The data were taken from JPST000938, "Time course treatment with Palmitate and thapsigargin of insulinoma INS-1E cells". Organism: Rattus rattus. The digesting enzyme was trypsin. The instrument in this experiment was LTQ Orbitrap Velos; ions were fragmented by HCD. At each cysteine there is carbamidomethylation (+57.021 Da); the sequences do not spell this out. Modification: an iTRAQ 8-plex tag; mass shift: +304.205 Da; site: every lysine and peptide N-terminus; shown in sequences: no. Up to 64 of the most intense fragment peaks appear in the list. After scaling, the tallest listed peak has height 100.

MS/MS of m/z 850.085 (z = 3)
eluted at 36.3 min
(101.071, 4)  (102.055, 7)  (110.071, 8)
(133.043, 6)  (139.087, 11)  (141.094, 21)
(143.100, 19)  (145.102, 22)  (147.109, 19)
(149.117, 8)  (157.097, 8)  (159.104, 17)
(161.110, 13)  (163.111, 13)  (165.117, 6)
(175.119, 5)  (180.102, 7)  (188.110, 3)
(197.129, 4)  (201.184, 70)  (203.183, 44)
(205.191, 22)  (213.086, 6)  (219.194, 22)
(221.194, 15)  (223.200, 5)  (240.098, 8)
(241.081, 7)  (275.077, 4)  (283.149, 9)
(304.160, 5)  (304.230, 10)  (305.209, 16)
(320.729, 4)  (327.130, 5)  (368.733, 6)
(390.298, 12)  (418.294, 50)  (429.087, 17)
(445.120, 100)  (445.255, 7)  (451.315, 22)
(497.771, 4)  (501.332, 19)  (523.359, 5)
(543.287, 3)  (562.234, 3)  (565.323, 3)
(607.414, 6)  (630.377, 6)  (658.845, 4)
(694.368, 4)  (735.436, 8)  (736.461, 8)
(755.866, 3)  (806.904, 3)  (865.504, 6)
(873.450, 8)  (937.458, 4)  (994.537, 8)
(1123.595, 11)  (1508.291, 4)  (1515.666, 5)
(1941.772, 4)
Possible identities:
1. LM(ox)EQDTCNLEEEERK (very strong)
Mods: oxidation on M2 | Molecular formula: C90[13C]14H174N28[15N]2O39S2 | Calculated monoisotopic mass: 2547.2406 Da | Explained intensity: 27% | Bonds covered: 11 of 14 | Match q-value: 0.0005 | From protein: Structural maintenance of chromosomes protein 5 (Smc5, A0ABK0LTW9) | Location: 720-734 | Precursor neutral mass: 2547.233 Da
Peak assignments: {"101.071": "immonium Q", "102.055": "immonium E", "133.043": "immonium C(cam)", "305.209": "whole tag", "368.733": "y3++", "390.298": "a1+", "418.294": "b1+", "451.315": "y1+", "497.771": "y5++", "501.332": "b2-CH4SO+", "565.323": "b2+", "607.414": "y2+", "630.377": "b3-CH4SO+", "694.368": "b3+", "736.461": "y3+", "755.866": "y9++", "865.504": "y4+", "873.450": "b5-CH4SO+", "937.458": "b5+", "994.537": "y5+", "1123.595": "y6+", "1941.772": "b13+"}